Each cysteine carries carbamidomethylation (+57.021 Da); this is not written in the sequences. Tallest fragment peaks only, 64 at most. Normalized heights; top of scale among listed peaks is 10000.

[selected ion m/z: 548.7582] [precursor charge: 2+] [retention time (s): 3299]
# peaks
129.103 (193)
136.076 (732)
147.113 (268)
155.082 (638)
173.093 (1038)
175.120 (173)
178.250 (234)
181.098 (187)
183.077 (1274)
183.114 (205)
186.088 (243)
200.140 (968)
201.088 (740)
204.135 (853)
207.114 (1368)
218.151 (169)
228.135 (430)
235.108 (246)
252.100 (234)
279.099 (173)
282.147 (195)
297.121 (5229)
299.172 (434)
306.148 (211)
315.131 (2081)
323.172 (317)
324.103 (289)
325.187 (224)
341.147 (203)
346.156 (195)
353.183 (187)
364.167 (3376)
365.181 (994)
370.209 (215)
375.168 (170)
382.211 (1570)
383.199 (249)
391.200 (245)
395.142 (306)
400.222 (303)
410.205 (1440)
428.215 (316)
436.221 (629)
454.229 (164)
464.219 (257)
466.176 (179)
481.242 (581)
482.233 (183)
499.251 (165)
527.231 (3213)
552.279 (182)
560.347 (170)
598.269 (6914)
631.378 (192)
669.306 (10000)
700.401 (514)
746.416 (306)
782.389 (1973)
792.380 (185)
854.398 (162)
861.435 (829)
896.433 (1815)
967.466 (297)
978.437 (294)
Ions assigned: 129.103: y1-18, 136.076: imm Y, 147.113: y1, 173.093: a2, 183.077: b2-18, 186.088: int AN, 200.140: int NL-28, 201.088: b2, 204.135: y2, 207.114: int AY-28, 228.135: int NL, 235.108: int AY, 297.121: b3-18, 299.172: int ANL, 306.148: int AAY, 315.131: b3, 324.103: int YC, 346.156: y3-18, 364.167: y3, 370.209: int ANLA, 395.142: int AYC, 400.222: a4, 410.205: b4-18, 428.215: b4, 466.176: int AAYC, 481.242: b5-18, 499.251: b5, 527.231: y4, 552.279: b6-18, 598.269: y5, 669.306: y6, 782.389: y7, 896.433: y8, 967.466: y9
Candidate: EANLAAYCGK (confidence 99%)
Modified residues: only the fixed ones; Calculated mass: 1095.5019 Da; Precursor mass error: -0.0 ppm; Explained intensity: 82%; Cleavages seen: 9 of 9; Protein match: Dihydrolipoyl dehydrogenase, mitochondrial (dld-1, O17953); Location: 481-490

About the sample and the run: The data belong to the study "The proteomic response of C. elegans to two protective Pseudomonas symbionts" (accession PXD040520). Sample species: Caenorhabditis elegans. Conditions of this sample: material: whole body; genotype: wild type; treatment: Pseudomonas lurida MYb11; time: 12 h post L4 (young adult); medium: peptone-free medium plates. Proteins were cut into peptides with trypsin. Which instrument and fragmentation? Orbitrap Fusion Lumos and HCD.